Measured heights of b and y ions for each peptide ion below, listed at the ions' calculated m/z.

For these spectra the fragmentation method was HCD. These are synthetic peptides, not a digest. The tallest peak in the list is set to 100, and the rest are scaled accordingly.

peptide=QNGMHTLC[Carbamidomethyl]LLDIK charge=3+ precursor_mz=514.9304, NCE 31
147.113; 69 = y1
244.658; 3 = y4(2+)
260.197; 100 = y2
375.224; 19 = y3
381.215; 6 = y6(2+)
391.684; 2 = b7(2+)
431.171; 1 = b4
437.757; 5 = y7(2+)
471.700; 1 = b8(2+)
488.308; 27 = y4
528.242; 10 = b9(2+)
556.810; 5 = y9(2+)
568.230; 1 = b5
601.392; 32 = y5
650.841; 8 = y11(2+)
669.277; 3 = b6
698.839; 2 = b12(2+)
707.863; 3 = y12(2+)
761.423; 18 = y6
782.361; 1 = b7
874.507; 10 = y7
942.392; 1 = b8
975.554; 4 = y8
1112.613; 1 = y9

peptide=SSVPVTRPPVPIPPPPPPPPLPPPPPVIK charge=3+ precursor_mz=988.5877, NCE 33
147.113; 30 = y1
260.197; 26 = y2
371.193; 9 = b4
576.363; 24 = y11(2+)
624.889; 38 = y12(2+)
650.424; 18 = y6
673.416; 60 = y13(2+)
712.917; 8 = b14(2+)
721.942; 49 = y14(2+)
770.469; 48 = y15(2+)
818.995; 12 = y16(2+)
844.529; 32 = y8
867.521; 14 = y17(2+)
1151.719; 21 = y11
1230.720; 100 = b12
1248.771; 17 = y12
1345.812; 29 = y26(2+)
1345.824; 29 = y13

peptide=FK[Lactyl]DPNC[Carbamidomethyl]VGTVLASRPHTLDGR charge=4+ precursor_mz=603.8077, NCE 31
175.119; 11 = y1
232.113; 2 = b3(2+)
232.140; 39 = y2
281.153; 1 = y5(2+)
337.661; 17 = b5(2+)
348.192; 15 = b2
398.209; 1 = y7(2+)
408.227; 1 = y11(3+)
441.249; 1 = y12(3+)
460.251; 1 = y4
463.219; 21 = b3
493.939; 3 = y14(3+)
495.721; 2 = b8(2+)
519.776; 6 = y9(2+)
546.245; 1 = b9(2+)
555.294; 33 = y10(2+)
572.291; 1 = b15(3+)
595.779; 1 = b10(2+)
611.836; 51 = y11(2+)
618.320; 5 = y17(3+)
661.370; 29 = y12(2+)
674.314; 9 = b5
698.358; 2 = y6
711.894; 16 = y13(2+)
740.405; 100 = y14(2+)
789.939; 14 = y15(2+)
795.411; 6 = y7
857.933; 1 = b15(2+)
926.462; 1 = b16(2+)
933.413; 1 = b7
990.435; 2 = b8
1091.042; 1 = b19(2+)

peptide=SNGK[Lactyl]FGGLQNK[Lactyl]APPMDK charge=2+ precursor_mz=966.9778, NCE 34
147.113; 5 = y1
202.082; 4 = b2
259.104; 6 = b3
262.140; 6 = y2
393.180; 4 = y3
459.220; 5 = b4
490.233; 15 = y4
587.286; 100 = y5
606.288; 2 = b5
658.323; 10 = y6
858.439; 3 = y7
972.482; 4 = y8
1100.541; 3 = y9
1327.667; 8 = y12
1474.736; 8 = y13

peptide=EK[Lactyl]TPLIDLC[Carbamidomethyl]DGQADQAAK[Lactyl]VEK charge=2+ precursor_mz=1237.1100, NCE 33
147.113; 22 = y1
276.155; 37 = y2
330.166; 94 = b2
375.224; 58 = y3
431.214; 100 = b3
575.340; 60 = y4
646.377; 60 = y5
717.414; 40 = y6
960.500; 37 = y8
1031.537; 40 = y9
1216.617; 41 = y11

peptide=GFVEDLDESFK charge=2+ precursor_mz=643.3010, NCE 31
147.113; 18 = y1
205.097; 100 = b2
294.181; 13 = y2
304.166; 20 = b3
313.145; 3 = y5(2+)
381.213; 24 = y3
510.256; 20 = y4
541.256; 3 = y9(2+)
548.235; 3 = b5
614.790; 1 = y10(2+)
625.283; 31 = y5
738.367; 26 = y6
776.346; 2 = b7
853.394; 67 = y7
905.389; 2 = b8
982.436; 90 = y8
992.421; 1 = b9
1081.505; 31 = y9

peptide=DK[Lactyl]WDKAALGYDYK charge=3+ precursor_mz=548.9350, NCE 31
147.113; 23 = y1
310.176; 56 = y2
316.150; 4 = b2
323.148; 1 = y5(2+)
373.179; 27 = b5(2+)
379.690; 6 = y6(2+)
408.698; 11 = b6(2+)
425.203; 20 = y3
444.217; 3 = b7(2+)
502.230; 14 = b3
529.269; 1 = b9(2+)
588.266; 19 = y4
645.288; 100 = y5
668.314; 1 = b11(2+)
745.352; 17 = b5
749.846; 7 = b12(2+)
758.372; 44 = y6
816.389; 33 = b6
829.409; 22 = y7
887.426; 32 = b7
1000.510; 1 = b8
1057.531; 1 = b9
1335.622; 1 = b11

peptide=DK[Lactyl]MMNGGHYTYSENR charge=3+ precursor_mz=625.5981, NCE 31
175.119; 45 = y1
289.162; 32 = y2
316.150; 100 = b2
385.177; 3 = y6(2+)
418.204; 3 = y3
447.191; 29 = b3
505.237; 14 = y4
535.239; 20 = y8(2+)
553.723; 2 = b9(2+)
563.749; 16 = y9(2+)
592.260; 40 = y10(2+)
604.247; 4 = b10(2+)
649.281; 1 = y11(2+)
668.300; 31 = y5
685.779; 1 = b11(2+)
692.274; 1 = b5
714.802; 2 = y12(2+)
749.296; 2 = b6
769.348; 43 = y6
932.411; 56 = y7
1069.470; 6 = y8
1183.513; 4 = y10

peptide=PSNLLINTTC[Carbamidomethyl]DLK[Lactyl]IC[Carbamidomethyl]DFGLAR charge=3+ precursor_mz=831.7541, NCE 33
175.119; 46 = y1
185.092; 9 = b2
246.156; 23 = y2
299.135; 35 = b3
359.240; 6 = y3
412.219; 55 = b4
416.262; 35 = y4
525.303; 51 = b5
563.330; 100 = y5
638.387; 37 = b6
678.357; 45 = y6
752.430; 13 = b7
771.895; 4 = b13(2+)
853.478; 7 = b8

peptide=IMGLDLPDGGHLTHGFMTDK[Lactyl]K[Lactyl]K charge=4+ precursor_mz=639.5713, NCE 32
147.113; 42 = y1
245.132; 46 = b2
302.153; 22 = b3
347.229; 11 = y2
447.734; 2 = y6(2+)
530.264; 13 = b5
547.345; 6 = y3
549.779; 4 = y8(2+)
638.312; 7 = y16(3+)
662.372; 1 = y4
676.007; 7 = y17(3+)
725.374; 6 = y11(2+)
752.044; 4 = y19(3+)
763.420; 11 = y5
771.051; 3 = y20(3+)
822.414; 7 = y13(2+)
850.925; 9 = y14(2+)
894.460; 15 = y6
908.438; 12 = y15(2+)
956.965; 100 = y16(2+)
1013.507; 3 = y17(2+)
1041.529; 1 = y7
1071.020; 2 = y18(2+)
1098.550; 14 = y8
1127.562; 3 = y19(2+)
1235.609; 8 = y9
1336.657; 8 = y10
1449.741; 1 = y11